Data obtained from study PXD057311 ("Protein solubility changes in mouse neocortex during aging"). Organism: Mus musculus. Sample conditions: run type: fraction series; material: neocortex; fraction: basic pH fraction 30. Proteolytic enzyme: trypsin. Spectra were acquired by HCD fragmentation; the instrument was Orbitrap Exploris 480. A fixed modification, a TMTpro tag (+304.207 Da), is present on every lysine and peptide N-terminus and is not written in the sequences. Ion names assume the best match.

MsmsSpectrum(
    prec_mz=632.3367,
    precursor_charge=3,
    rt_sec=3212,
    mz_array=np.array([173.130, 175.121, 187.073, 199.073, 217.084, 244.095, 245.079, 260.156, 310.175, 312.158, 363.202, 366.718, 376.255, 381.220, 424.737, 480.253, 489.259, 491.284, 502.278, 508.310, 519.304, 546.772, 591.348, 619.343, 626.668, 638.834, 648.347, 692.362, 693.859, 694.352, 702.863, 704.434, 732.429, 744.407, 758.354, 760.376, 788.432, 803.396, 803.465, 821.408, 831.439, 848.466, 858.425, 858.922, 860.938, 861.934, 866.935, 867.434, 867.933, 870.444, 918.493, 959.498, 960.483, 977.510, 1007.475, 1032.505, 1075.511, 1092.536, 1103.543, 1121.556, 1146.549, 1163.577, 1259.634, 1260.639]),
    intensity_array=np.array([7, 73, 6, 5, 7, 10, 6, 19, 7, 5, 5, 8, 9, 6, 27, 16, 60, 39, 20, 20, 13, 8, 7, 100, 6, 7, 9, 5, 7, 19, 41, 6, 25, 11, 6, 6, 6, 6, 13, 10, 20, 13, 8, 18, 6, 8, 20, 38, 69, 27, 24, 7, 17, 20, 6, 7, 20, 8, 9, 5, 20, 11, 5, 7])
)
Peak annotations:
* 175.12 = y1
* 187.07 = internal AD
* 199.07 = internal ES-H2O
* 217.08 = internal ES
* 244.10 = internal DQ
* 245.08 = internal DE
* 260.16 = y4 2+
* 376.26 = b1
* 381.22 = y6 2+
* 424.74 = y7 2+
* 480.25 = y8-H2O 2+
* 489.26 = y8 2+
* 491.28 = b2
* 502.28 = y4-NH3
* 519.30 = y4
* 546.77 = y9 2+
* 591.35 = a3
* 619.34 = b3
* 638.83 = y11 2+
* 648.35 = y5
* 693.86 = y12-H2O 2+
* 694.35 = y12-NH3 2+
* 702.86 = y12 2+
* 704.43 = a4
* 732.43 = b4
* 744.41 = y6-NH3
* 760.38 = y13 2+
* 803.47 = b5
* 831.44 = y7-NH3
* 848.47 = y7
* 860.94 = b13 2+
* 918.49 = b6
* 959.50 = y8-H2O
* 960.48 = y8-NH3
* 977.51 = y8
* 1075.51 = y9-NH3
* 1092.54 = y9
* 1146.55 = y10-NH3
* 1163.58 = y10
* 1259.63 = y11-NH3
* 1260.64 = y11-NH3 isotope
Candidates:
1. ADQLADESLESTRR (99%)
PTMs: only the fixed ones
Formula: C71[13C]7H132N22[15N]2O30
Matched intensity: 71%
From protein: Synaptosomal-associated protein 25 (Snap25, P60879)
Residues: 18-31
Organism: Mus musculus